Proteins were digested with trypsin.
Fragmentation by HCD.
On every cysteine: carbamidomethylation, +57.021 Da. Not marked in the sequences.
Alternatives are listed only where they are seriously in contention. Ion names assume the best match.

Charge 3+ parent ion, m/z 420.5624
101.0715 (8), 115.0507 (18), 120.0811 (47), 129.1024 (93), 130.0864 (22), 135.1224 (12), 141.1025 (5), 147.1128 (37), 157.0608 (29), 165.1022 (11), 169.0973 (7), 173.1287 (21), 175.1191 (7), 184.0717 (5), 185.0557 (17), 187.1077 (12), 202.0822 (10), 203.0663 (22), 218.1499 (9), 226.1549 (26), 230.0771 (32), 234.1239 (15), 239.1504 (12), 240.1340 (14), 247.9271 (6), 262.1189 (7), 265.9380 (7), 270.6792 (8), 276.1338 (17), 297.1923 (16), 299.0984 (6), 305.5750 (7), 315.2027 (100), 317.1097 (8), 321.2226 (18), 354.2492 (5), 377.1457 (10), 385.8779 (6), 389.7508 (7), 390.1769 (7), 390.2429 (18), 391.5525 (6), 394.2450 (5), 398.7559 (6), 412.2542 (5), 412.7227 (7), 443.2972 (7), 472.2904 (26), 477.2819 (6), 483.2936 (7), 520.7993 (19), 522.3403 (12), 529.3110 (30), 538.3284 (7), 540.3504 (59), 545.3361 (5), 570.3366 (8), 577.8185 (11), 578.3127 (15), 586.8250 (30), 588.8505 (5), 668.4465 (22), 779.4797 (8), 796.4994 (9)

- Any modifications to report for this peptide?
  Yes - deamidation on N2.

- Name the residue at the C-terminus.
  Lysine, i.e. K.

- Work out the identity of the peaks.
  147.1128 -> y1 +K, 218.1499 -> y2 +A, 315.2027 -> y3 +P, 443.2972 -> y4 +K, 540.3504 -> y5 +P, 270.6792 -> y5²⁺, 668.4465 -> y6 +K, 796.4994 -> y7 +Q, 398.7559 -> y7²⁺, 472.2904 -> y8²⁺ +F, 529.3110 -> y9²⁺ +N, 586.8250 -> y10²⁺ +N[Deamidated], 391.5525 -> y10³⁺, 203.0663 -> b2 +SN[Deamidated], 317.1097 -> b3 +N, 129.1024 -> y1-H2O, 130.0864 -> y1-NH3, 297.1923 -> y3-H2O, 779.4797 -> y7-NH3, 390.2429 -> y7-NH3²⁺, 520.7993 -> y9-NH3²⁺, 578.3127 -> y10-NH3²⁺, 185.0557 -> b2-H2O, 299.0984 -> b3-H2O, 141.1025 -> PA-CO internal, 169.0973 -> PA internal, 202.0822 -> N[Deamidated]N-CO internal, 226.1549 -> KP internal, 230.0771 -> N[Deamidated]N internal, 234.1239 -> NF-CO internal, 262.1189 -> NF internal, 276.1338 -> FQ internal, 354.2492 -> KPK internal, 377.1457 -> N[Deamidated]NF internal, 390.1769 -> NFQ internal, 394.2450 -> PKPA internal, 101.0715 -> imm Q, 120.0811 -> imm F

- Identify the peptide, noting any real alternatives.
  SN[Deamidated]NFQKPKPAK
P(correct): 85%
Other candidates: SNN[Deamidated]FQKPKPAK (prob. 15%)
Localization is not certain.